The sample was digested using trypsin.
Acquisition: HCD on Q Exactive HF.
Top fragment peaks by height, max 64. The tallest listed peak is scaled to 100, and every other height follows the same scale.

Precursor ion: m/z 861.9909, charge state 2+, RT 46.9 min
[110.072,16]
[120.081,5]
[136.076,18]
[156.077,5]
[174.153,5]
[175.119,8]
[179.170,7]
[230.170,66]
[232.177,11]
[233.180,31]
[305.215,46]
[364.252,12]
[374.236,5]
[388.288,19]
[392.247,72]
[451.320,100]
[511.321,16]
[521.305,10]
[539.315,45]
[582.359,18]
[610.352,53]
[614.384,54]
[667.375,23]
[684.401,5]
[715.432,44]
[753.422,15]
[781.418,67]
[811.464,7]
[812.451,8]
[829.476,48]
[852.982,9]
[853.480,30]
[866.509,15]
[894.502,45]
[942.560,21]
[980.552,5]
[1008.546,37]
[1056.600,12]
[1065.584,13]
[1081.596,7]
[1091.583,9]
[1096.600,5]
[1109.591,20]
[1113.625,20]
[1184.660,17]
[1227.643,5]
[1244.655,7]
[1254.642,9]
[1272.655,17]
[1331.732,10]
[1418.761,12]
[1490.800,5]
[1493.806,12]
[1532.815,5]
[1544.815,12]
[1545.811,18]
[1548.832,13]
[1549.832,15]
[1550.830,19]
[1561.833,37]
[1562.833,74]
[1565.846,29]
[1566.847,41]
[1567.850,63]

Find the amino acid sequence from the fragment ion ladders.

The precursor ion (m/z 861.9909, charge 2+) has a neutral mass of 1721.967 Da.

In the y series, reading runs from the C-terminus and begins at water plus a proton (19.018):
y1 451.320: +432.302 = K(+304.21)
y2 614.384: +163.064 = Y
y3 715.432: +101.048 = T
y4 829.476: +114.044 = N
y5 942.560: +113.084 = L/I
y6 1056.600: +114.040 = N
y7 1113.625: +57.025 = G
y8 1184.660: +71.035 = A
y9 1331.732: +147.072 = F
Gap between the last y ion and the whole peptide (MH+): 391.24 = S with the terminal +304.21

The b-ion series, read from the N-terminus, with a start of 1.007 (one proton):
b1 392.247: +391.240 = S with the terminal +304.21
b2 539.315: +147.068 = F
b3 610.352: +71.037 = A
b4 667.375: +57.023 = G
b5 781.418: +114.043 = N
b6 894.502: +113.084 = L/I
b7 1008.546: +114.044 = N
b8 1109.591: +101.045 = T
b9 1272.655: +163.064 = Y
Remaining mass between the last b ion and MH+ - H2O: 432.31 = K(+304.21)

The peptide that matches is [+304.2071]-SFAGNLNTYK[+304.2071], with a calculated mass of 1721.960 Da. The ladders do not distinguish L from I.

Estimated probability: 0.99
Fragment ions:
120.081: F immonium
136.076: Y immonium
305.215: intact tag
364.252: a1
392.247: b1
451.320: y1
511.321: a2
521.305: b2-H2O
539.315: b2
582.359: a3
610.352: b3
614.384: y2
667.375: b4
715.432: y3
753.422: a5
781.418: b5
811.464: y4-H2O
812.451: y4-NH3
829.476: y4
852.982: p-H2O²⁺
853.480: p-NH3²⁺
866.509: a6
894.502: b6
942.560: y5
980.552: a7
1008.546: b7
1056.600: y6
1081.596: a8
1091.583: b8-H2O
1096.600: y7-NH3
1109.591: b8
1113.625: y7
1184.660: y8
1244.655: a9
1254.642: b9-H2O
1272.655: b9
1331.732: y9